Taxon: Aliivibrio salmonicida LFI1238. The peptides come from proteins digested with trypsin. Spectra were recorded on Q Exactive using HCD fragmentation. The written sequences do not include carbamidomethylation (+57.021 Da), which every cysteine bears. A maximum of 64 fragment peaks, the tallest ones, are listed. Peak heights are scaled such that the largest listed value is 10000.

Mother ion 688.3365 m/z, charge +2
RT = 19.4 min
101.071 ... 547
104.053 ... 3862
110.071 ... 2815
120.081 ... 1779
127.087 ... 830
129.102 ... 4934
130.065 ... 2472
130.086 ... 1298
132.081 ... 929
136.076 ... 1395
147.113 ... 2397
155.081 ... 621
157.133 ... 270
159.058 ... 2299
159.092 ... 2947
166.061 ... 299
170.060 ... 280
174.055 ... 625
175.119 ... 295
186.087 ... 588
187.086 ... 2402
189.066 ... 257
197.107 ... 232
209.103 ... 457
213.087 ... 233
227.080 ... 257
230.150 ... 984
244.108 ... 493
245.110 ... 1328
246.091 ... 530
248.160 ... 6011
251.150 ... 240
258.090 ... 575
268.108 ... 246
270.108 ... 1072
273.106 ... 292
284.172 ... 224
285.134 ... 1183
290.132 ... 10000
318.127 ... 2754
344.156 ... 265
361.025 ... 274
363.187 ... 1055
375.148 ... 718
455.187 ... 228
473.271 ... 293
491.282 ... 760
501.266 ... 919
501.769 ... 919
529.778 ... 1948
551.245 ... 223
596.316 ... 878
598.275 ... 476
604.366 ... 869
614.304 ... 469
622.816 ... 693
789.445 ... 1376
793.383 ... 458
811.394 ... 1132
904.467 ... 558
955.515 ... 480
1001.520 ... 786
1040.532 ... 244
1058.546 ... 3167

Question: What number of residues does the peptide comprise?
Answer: A total of 12 residues.

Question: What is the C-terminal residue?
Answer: K = lysine.

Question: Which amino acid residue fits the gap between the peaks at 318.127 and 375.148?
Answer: The gap comes to 57.021. The residue that fits is glycine (G), residue mass 57.021.

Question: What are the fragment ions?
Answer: 101.071 (immonium Q), 104.053 (immonium M), 127.087 (int GP-CO), 129.102 (y1-H2O), 130.086 (y1-NH3), 147.113 (y1), 155.081 (int GP), 159.092 (immonium W), 186.087 (int GQ), 213.087 (int PD), 230.150 (y2-H2O), 244.108 (int WG), 248.160 (y2), 270.108 (int GPD), 290.132 (a2), 318.127 (b2), 363.187 (y3), 375.148 (b3), 473.271 (y4-H2O), 491.282 (y4), 501.266 (y9 2+), 501.769 (y9 2+ isotope), 529.778 (y10 2+), 604.366 (y5), 614.304 (y11-NH3 2+), 622.816 (y11 2+), 789.445 (y7), 904.467 (y8), 1001.520 (y9), 1040.532 (y10-H2O), 1058.546 (y10)

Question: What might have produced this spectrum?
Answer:
- MWGPDGQLKDTK, probability 99%

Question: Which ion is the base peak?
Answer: What appears at m/z 290.132 is a2, namely the first 2 residues (MW), charge 1+, minus CO.

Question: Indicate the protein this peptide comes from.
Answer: Isocitrate dehydrogenase [NADP] (icd, B6EIM0), residues 365 to 376.

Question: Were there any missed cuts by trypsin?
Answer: 1 found, after K9.